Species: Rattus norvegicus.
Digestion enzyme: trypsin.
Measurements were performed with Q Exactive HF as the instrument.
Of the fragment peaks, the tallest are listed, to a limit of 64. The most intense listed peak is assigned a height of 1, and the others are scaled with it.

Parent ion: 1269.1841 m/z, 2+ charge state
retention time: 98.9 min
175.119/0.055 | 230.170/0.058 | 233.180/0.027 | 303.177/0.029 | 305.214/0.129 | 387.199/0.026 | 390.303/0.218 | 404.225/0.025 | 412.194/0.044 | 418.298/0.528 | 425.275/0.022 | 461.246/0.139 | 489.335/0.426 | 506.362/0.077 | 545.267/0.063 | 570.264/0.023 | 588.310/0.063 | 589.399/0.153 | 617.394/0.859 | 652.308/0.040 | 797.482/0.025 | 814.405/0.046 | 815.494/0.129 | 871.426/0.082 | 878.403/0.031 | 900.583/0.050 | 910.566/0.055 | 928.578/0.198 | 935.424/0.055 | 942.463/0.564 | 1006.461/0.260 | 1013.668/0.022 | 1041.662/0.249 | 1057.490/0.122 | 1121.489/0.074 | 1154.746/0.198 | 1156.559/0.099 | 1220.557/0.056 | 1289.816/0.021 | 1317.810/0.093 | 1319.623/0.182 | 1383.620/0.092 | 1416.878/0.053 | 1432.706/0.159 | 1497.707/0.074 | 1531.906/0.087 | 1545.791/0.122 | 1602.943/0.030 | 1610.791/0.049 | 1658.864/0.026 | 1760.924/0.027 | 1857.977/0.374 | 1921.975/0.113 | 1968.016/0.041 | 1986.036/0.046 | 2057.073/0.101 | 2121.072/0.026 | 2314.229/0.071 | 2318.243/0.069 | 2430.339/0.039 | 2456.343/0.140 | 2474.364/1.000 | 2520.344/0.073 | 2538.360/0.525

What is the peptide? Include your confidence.
[TMTpro]-IAQPTLLLYVDAGPETM[Oxidation]TQR
Probability correct: 0.99

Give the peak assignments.
175.119: y(1)+; 303.177: y(2)+; 305.214: tag ion; 387.199: y(3)-NH3+; 390.303: a(1)+; 404.225: y(3)+; 418.298: b(1)+; 425.275: int(PTLL); 489.335: b(2)+; 588.310: y(5)-CH4SO+; 589.399: a(3)+; 617.394: b(3)+; 652.308: y(5)+; 797.482: b(5)-H2O+; 814.405: y(7)-CH4SO+; 815.494: b(5)+; 871.426: y(8)-CH4SO+; 878.403: y(7)+; 900.583: a(6)+; 910.566: b(6)-H2O+; 928.578: b(6)+; 935.424: y(8)+; 942.463: y(9)-CH4SO+; 1006.461: y(9)+; 1013.668: a(7)+; 1041.662: b(7)+; 1057.490: y(10)-CH4SO+; 1121.489: y(10)+; 1154.746: b(8)+; 1156.559: y(11)-CH4SO+; 1220.557: y(11)+; 1289.816: a(9)+; 1317.810: b(9)+; 1319.623: y(12)-CH4SO+; 1383.620: y(12)+; 1416.878: b(10)+; 1432.706: y(13)-CH4SO+; 1531.906: b(11)+; 1545.791: y(14)-CH4SO+; 1602.943: b(12)+; 1658.864: y(15)-CH4SO+

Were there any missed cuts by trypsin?
No, none.

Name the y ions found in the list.
y1, y2, y3, y5, y7, y8, y9, y10, y11 and y12.